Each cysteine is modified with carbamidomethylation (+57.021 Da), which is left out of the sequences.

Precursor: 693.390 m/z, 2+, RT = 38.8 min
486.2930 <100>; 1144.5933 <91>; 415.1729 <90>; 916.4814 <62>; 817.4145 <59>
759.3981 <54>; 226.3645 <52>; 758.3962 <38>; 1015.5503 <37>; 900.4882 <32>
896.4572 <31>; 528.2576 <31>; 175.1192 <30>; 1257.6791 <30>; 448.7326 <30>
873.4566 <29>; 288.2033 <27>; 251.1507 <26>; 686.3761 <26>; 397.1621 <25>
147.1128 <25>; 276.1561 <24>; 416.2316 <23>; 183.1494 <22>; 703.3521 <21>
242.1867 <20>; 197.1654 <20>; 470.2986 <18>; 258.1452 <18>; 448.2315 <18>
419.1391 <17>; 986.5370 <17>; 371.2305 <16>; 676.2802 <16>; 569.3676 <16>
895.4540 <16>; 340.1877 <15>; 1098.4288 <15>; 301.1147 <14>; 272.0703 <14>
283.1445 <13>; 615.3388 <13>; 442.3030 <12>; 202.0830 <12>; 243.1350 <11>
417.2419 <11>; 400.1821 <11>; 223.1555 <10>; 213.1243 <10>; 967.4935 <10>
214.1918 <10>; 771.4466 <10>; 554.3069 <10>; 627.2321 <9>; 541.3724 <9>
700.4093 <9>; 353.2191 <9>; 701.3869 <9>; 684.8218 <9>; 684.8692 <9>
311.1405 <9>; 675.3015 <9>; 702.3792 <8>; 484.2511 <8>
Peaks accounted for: y1 +K = 147.11, y2 +E = 276.16, y4 +PL = 486.29, y5 +E = 615.34, y6 +A = 686.38, y7 +M = 817.41, y8 +V = 916.48, y9 +V = 1015.55, y10 +E = 1144.59, y11 +I = 1257.68, b2 +KI = 242.19, b3 +E = 371.23, b4 +V = 470.30, b5 +V = 569.37, b6 +M = 700.41, b7 +A = 771.45, b8 +E = 900.49, y2-H2O = 258.15, b3-H2O = 353.22, a2 = 214.19, a4 = 442.30, a5 = 541.37, int(IE) = 243.14, int(EPL) = 340.19
Matches:
  KIEVVMAEPLEK (99%)
Matched intensity: 45% | Backbone bonds with an ion: 10 of 11 | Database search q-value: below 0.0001 | Protein: Protein furry homolog-like (FRYL, O94915) | Protein positions: 31-42 | Residues whose order the peaks leave open: P9-L10

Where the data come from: Derived from Homo sapiens. Sample conditions: strain: MCF7; material: cells; extract: pan-14-3-3 immunoprecipitation. Enzyme used for proteolysis: trypsin. Instrument and fragmentation method: Orbitrap Exploris 480, HCD.